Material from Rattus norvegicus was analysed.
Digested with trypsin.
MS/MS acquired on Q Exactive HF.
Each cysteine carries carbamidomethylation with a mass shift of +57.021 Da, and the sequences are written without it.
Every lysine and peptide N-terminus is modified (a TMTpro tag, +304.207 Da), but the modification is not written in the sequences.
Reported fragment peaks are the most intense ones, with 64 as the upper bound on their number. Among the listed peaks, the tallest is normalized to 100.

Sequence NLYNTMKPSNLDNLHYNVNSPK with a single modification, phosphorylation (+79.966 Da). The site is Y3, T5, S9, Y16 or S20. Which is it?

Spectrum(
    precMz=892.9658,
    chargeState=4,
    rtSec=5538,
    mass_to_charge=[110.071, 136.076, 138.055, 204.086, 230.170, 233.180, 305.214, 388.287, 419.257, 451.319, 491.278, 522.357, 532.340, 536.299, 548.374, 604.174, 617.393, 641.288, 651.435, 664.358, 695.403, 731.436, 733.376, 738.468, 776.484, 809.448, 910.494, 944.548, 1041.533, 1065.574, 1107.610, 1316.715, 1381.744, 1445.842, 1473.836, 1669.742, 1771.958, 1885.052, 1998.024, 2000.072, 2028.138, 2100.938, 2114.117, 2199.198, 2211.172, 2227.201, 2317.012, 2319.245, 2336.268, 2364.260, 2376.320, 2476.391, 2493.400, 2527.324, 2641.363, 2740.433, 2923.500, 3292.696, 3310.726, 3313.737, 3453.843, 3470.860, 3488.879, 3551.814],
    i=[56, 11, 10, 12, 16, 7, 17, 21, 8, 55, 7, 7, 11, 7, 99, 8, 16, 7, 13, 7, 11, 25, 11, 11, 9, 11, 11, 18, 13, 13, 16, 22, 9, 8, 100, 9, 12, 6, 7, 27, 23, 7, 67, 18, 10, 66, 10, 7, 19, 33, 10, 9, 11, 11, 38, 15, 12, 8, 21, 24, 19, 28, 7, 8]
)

Judged by b16 at 2527.324 and b18 at 2740.433, the fit is to S20 and not to Y16. Putting the modification on S20 matches b13 at 2114.117, b14 at 2227.201 and b15 at 2364.260; putting it on S9 does not. There is a fit between b7 at 1473.836, b13 at 2114.117 and b14 at 2227.201 and S20, and none between b7 at 1473.836, b13 at 2114.117 and b14 at 2227.201 and T5. Modified at S20: NLYNTMKPSNLDNLHYNVNS[+79.9663]PK.

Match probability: 99%
Peak identities: 110.071 is imm(H) | 136.076 is imm(Y) | 305.214 is intact tag | 419.257 is b1 | 451.319 is y1 | 532.340 is b2 | 548.374 is y2 | 617.393 is y3-H3PO4 | 641.288 is internal-PSNLDN | 695.403 is b3 | 731.436 is y4-H3PO4 | 809.448 is b4 | 910.494 is b5 | 944.548 is y6-H3PO4 | 1041.533 is b6 | 1107.610 is y7-H3PO4 | 1445.842 is a7 | 1473.836 is b7 | 1771.958 is b10 | 1885.052 is b11 | 1998.024 is y15-H3PO4 | 2000.072 is b12 | 2114.117 is b13 | 2199.198 is a14 | 2227.201 is b14 | 2336.268 is a15 | 2364.260 is b15 | 2527.324 is b16 | 2641.363 is b17 | 2740.433 is b18 | 2923.500 is b20-H3PO4